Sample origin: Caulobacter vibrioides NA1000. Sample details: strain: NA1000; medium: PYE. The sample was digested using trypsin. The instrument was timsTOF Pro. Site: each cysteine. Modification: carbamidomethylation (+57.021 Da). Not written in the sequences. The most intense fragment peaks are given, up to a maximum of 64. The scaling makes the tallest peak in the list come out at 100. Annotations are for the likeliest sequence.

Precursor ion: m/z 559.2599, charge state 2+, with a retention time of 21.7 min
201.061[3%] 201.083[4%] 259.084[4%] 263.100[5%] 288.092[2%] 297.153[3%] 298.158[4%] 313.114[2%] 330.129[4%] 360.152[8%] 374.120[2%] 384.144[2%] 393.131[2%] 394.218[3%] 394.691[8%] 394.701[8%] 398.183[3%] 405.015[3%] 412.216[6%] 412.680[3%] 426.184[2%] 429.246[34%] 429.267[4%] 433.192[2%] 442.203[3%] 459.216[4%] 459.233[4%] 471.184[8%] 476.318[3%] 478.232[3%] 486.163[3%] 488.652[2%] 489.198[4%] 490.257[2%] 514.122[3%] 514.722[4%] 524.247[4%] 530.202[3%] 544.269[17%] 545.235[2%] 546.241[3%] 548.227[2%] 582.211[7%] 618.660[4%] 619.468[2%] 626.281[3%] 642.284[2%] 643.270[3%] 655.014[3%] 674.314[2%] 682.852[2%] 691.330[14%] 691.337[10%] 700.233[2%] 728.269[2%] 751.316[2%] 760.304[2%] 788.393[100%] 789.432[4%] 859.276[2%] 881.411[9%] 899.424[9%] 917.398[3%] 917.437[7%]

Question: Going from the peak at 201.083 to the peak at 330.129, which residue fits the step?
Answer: With a residue mass of 129.043, glutamate (E) matches the gap of 129.046.

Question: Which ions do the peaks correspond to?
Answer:
ion	m/z
y_4	429.246
y_5 +D	544.269
y_6 +F	691.337
y_7 +P	788.393
y_7^2	394.701
y_8 +E	917.437
y_8^2	459.216
b_2 +AE	201.083
b_3 +E	330.129
y_4-17	412.216
y_6-17	674.314
y_8-18	899.424
internal PFD	360.152
internal EPFD	489.198
internal PFDPGQ	642.284

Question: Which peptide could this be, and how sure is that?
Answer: AEEPFDPGQK
Estimated probability: 99%

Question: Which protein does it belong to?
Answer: Adenylosuccinate lyase (CCNA_02572, A0A0H3CCG5), residues 254 to 263.